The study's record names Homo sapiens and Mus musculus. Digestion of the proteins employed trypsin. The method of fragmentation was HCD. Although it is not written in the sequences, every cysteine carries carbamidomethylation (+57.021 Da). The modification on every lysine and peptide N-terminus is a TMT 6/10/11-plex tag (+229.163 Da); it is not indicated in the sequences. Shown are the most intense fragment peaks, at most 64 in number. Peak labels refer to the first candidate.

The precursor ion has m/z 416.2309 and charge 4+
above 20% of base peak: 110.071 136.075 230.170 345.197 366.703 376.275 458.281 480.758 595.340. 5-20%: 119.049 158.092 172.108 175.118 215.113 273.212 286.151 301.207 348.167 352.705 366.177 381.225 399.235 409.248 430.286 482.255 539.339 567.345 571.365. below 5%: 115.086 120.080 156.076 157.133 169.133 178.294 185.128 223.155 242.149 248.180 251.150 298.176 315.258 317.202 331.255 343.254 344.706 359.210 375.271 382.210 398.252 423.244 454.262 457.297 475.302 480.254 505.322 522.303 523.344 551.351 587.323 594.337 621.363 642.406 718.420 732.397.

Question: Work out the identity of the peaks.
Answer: [(376.275, "y(1)"), (539.339, "y(2)"), (345.197, "b(1)"), (458.281, "b(2)"), (595.340, "b(3)"), (298.176, "b(3)++"), (732.397, "b(4)"), (366.703, "b(4)++"), (423.244, "b(5)++"), (480.758, "b(6)++"), (317.202, "a(1)"), (430.286, "a(2)"), (567.345, "a(3)"), (223.155, "int IH-CO"), (251.150, "int IH"), (366.177, "int HID"), (110.071, "Imm-H"), (136.075, "Imm-Y"), (230.170, "tag ion")]

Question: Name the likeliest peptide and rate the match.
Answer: DIHHIDYYK
Probability: 99%